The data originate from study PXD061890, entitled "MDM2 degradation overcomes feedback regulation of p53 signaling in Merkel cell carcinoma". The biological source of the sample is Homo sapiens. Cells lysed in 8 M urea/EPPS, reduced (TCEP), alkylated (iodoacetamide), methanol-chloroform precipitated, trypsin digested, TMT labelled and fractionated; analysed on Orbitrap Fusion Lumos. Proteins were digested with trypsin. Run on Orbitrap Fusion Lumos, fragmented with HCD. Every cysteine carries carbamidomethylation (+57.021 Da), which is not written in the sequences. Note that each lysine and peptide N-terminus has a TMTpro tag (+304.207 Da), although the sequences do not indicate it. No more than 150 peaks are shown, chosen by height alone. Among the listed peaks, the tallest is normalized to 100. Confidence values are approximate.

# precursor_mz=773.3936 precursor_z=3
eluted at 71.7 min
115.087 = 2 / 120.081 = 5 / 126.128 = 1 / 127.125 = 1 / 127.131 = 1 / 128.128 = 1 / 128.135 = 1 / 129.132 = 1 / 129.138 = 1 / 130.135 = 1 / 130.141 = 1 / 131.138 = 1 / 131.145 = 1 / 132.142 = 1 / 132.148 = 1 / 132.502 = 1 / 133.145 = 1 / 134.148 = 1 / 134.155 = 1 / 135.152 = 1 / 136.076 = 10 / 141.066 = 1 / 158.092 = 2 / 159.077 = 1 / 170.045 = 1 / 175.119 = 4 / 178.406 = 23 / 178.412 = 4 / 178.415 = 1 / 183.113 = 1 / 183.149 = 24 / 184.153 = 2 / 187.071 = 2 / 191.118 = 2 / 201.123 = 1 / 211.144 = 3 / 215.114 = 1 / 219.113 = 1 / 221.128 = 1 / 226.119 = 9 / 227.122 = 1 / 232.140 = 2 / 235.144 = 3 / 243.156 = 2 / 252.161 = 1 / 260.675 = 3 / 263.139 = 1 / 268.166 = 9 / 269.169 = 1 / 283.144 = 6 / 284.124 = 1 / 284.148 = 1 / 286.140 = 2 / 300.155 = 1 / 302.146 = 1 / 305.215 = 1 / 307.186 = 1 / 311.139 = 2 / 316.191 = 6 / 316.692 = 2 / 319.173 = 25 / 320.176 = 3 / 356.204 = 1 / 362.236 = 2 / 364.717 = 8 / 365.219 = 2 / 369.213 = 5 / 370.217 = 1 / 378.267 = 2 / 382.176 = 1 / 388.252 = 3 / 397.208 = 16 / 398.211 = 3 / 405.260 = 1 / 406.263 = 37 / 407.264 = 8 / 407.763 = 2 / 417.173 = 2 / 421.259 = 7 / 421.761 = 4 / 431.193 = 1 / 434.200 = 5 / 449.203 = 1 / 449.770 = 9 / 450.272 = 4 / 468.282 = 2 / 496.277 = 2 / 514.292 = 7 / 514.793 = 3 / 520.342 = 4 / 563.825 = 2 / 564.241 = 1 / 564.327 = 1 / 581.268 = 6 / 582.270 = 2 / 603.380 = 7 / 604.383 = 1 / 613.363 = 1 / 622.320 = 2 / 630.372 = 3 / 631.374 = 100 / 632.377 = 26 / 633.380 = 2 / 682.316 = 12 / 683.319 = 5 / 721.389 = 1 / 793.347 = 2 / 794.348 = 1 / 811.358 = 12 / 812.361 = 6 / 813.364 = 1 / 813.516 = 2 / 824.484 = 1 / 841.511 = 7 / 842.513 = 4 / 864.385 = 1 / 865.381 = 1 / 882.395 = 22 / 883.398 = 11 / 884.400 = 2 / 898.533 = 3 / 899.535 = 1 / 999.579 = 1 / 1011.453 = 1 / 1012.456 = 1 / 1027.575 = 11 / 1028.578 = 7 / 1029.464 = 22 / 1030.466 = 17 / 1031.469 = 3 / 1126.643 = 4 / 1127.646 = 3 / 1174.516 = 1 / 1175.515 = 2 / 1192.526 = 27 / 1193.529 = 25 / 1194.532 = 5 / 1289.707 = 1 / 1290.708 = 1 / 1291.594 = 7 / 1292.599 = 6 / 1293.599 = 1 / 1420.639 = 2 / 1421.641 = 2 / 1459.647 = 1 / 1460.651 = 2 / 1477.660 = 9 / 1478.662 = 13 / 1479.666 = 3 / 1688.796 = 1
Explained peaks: 175.119 (y1 +R), 232.140 (y2 +G), 319.173 (y3 +S), 434.200 (y4 +D), 581.268 (y5 +F), 682.316 (y6 +T), 811.358 (y7 +E), 882.395 (y8 +A), 1029.464 (y9 +F), 1192.526 (y10 +Y), 1291.594 (y11 +V), 1420.639 (y12 +E), 1477.660 (y13 +G), 406.263 (b1 +T), 631.374 (b3 +PQ), 841.511 (b5 +PI), 898.533 (b6 +G), 1027.575 (b7 +E), 1126.643 (b8 +V), 1289.707 (b9 +Y), 158.092 (y1-NH3), 215.114 (y2-NH3), 302.146 (y3-NH3), 417.173 (y4-NH3), 564.241 (y5-NH3), 793.347 (y7-H2O), 864.385 (y8-H2O), 1011.453 (y9-H2O), 1174.516 (y10-H2O), 1459.647 (y13-H2O), 613.363 (b3-H2O), 824.484 (b5-NH3), 378.267 (a1), 603.380 (a3), 813.516 (a5), 999.579 (a7), 159.077 (internal GE-CO), 183.149 (internal PI-CO), 187.071 (internal GE), 191.118 (internal FA-CO), 211.144 (internal PI), 219.113 (internal FA), 226.119 (internal PQ), 235.144 (internal VY-CO), 263.139 (internal VY), 268.166 (internal PIG), 283.144 (internal YF-CO), 286.140 (internal GEV), 300.155 (internal IGE), 311.139 (internal YF), 382.176 (internal YFA), 397.208 (internal PIGE), 449.203 (internal GEVY), 496.277 (internal PIGEV), 622.320 (internal PQPIGE), 120.081 (Imm-F), 136.076 (Imm-Y), 305.215 (intact tag), 126.128 (tag reporter), 127.125 (tag reporter), 127.131 (tag reporter), 128.128 (tag reporter), 128.135 (tag reporter), 129.132 (tag reporter), 129.138 (tag reporter), 130.135 (tag reporter), 130.141 (tag reporter), 131.138 (tag reporter), 131.145 (tag reporter), 132.142 (tag reporter), 132.148 (tag reporter), 133.145 (tag reporter), 134.148 (tag reporter), 134.155 (tag reporter), 135.152 (tag reporter), 184.153 (internal PI-CO iso1), 227.122 (internal PQ iso1), 269.169 (internal PIG iso1), 284.148 (internal YF-CO iso1), 320.176 (y3 iso1), 398.211 (internal PIGE iso1), 407.264 (b1 iso1), 582.270 (y5 iso1), 604.383 (a3 iso1), 632.377 (b3 iso1), 633.380 (b3 iso2), 683.319 (y6 iso1), 794.348 (y7-H2O iso1), 812.361 (y7 iso1), 813.364 (y7 iso2), 842.513 (b5 iso1), 865.381 (y8-H2O iso1), 883.398 (y8 iso1), 884.400 (y8 iso2), 899.535 (b6 iso1), 1012.456 (y9-H2O iso1), 1028.578 (b7 iso1), 1030.466 (y9 iso1), 1031.469 (y9 iso2), 1127.646 (b8 iso1), 1175.515 (y10-H2O iso1), 1193.529 (y10 iso1), 1194.532 (y10 iso2), 1290.708 (b9 iso1), 1292.599 (y11 iso1), 1293.599 (y11 iso2), 1421.641 (y12 iso1), 1478.662 (y13 iso1), 1479.666 (y13 iso2)
Best match: TPQPIGEVYFAETFDSGR
Confidence: high, 99%
Elemental formula: C99[13C]7H157N23[15N]2O33
Calculated monoisotopic mass: 2317.1551 Da
Intensity explained: 84%
Cleavages seen: 15 of 17
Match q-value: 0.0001
Observed mass: 2317.159 Da
Order taken from the database: P2-Q3, P4-I5